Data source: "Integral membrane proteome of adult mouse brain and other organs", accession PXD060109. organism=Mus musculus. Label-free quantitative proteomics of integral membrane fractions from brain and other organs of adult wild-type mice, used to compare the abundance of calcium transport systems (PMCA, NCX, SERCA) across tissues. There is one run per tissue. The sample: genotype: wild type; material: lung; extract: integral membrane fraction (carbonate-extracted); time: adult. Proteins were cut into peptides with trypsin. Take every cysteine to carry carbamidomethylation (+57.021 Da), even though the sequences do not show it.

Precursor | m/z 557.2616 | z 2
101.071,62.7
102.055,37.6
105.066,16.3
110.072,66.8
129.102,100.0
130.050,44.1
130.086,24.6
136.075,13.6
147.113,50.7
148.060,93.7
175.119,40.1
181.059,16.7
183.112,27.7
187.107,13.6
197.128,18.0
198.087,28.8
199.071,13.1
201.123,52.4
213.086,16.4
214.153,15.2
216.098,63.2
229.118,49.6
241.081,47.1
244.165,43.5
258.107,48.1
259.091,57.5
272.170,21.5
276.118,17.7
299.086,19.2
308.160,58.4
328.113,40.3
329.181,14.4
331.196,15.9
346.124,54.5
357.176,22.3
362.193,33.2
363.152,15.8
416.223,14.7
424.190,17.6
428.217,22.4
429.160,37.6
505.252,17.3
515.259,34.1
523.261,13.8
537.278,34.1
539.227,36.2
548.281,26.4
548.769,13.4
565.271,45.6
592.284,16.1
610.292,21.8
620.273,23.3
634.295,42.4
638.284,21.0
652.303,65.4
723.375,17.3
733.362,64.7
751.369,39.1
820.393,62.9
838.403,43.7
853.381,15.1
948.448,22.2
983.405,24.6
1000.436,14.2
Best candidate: LDQAHSVSQE
Reliability: very strong, 99%
Modified residues: none; Elemental formula: C45H72N14O19; Explained intensity: 58%; Bonds covered: 9 of 9; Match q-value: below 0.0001; Protein: Adhesion G protein-coupled receptor G3 (Adgrg3, Q8R0T6); Taxon: Mus musculus; Precursor neutral mass: 1112.509 Da; Stretches of unproven order: none
Interpreted peaks: {"Imm-Q": 101.071, "Imm-E": 102.055, "Imm-H": 110.072, "y(1)-H2O": 130.050, "y(1)": 148.060, "int(SV)": 187.107, "int(SQ-H2O)": 198.087, "a(2)": 201.123, "int(SQ)": 216.098, "b(2)": 229.118, "y(2)-H2O": 258.107, "y(2)-NH3": 259.091, "y(2)": 276.118, "a(3)": 329.181, "y(3)-NH3": 346.124, "b(3)": 357.176, "y(3)": 363.152, "int(QAHS)": 424.190, "b(4)": 428.217, "a(5)": 537.278, "b(5)": 565.271, "b(6)-H2O": 634.295, "b(6)": 652.303, "a(7)": 723.375, "b(7)-H2O": 733.362, "b(7)": 751.369, "b(8)-H2O": 820.393, "b(8)": 838.403, "b(9)-H2O": 948.448, "y(9)-NH3": 983.405, "y(9)": 1000.436}